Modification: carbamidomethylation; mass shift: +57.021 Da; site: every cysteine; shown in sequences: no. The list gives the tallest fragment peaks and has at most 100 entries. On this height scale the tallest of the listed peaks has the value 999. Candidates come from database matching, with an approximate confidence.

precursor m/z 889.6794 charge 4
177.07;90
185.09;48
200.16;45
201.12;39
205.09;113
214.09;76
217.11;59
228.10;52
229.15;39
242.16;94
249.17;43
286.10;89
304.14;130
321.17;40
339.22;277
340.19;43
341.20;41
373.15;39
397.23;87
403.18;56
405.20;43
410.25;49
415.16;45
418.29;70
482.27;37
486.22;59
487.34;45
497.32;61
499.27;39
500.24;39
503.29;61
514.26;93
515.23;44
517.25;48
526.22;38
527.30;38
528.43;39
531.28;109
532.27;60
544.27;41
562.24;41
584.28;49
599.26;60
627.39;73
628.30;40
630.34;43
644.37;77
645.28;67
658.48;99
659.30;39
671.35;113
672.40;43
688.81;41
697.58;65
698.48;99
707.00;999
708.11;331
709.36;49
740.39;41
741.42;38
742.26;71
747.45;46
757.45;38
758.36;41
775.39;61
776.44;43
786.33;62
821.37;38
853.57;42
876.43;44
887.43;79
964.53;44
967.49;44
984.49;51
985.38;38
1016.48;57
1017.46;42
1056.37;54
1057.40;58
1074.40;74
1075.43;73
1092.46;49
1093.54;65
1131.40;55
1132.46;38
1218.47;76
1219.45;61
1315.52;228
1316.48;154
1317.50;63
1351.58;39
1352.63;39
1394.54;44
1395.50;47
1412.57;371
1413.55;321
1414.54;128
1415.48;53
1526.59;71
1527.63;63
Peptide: GFVNILMTSFLQYISSEVNPPSDETDSSSAPSK(+8) - near certain
Molecular formula: C149[13C]6H239N35[15N]2O56S; Error: +0.9 ppm; Protein match: Eukaryotic translation initiation factor 4 gamma 2 (EIF4G2, P78344); Position in protein: 767-799; Precursor neutral mass: 3554.688 Da; Order not fixed by the main ion series: G1-F2, S9-V18, S32-K33
Ion assignments: 707.00 = y14++ | 1412.57 = y14+ | 1413.55 = y14+ M+1 | 339.22 = y3+ | 1315.52 = y13+ | 1316.48 = y13+ M+1 | 304.14 = b3+ | 205.09 = b2+ | 671.35 = y7+ | 531.28 = b5+ | 658.48 = y13++ | 242.16 = y2+ | 514.26 = b5-NH3+ | 177.07 = a2+ | 286.10 = b3-H2O+ | 887.43 = y9+ | 644.37 = b6+ | 1218.47 = y12+ | 627.39 = b6-NH3+ | 1526.59 = y15+ | 418.29 = b4+ | 1093.54 = b10-NH3+ | 1527.63 = y15+ M+1 | 786.33 = y8+ | 497.32 = y5+ | 775.39 = b7+ | 1219.45 = y12+ M+1 | 1016.48 = y10+ | 1131.40 = y11+ | 410.25 = y4+ | 584.28 = y6+ | 876.43 = b8+ | 672.40 = y7+ M+1 | 1017.46 = y10+ M+1 | 321.17 = y3-H2O+ | 757.45 = b7-H2O+ | 1132.46 = y11+ M+1

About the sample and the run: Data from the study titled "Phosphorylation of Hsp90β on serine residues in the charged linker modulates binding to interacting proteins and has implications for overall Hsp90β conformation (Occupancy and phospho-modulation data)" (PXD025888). The sample originates from Homo sapiens. Source instrument: Orbitrap Fusion. The fragment scans are low resolution (about ±0.5 m/z).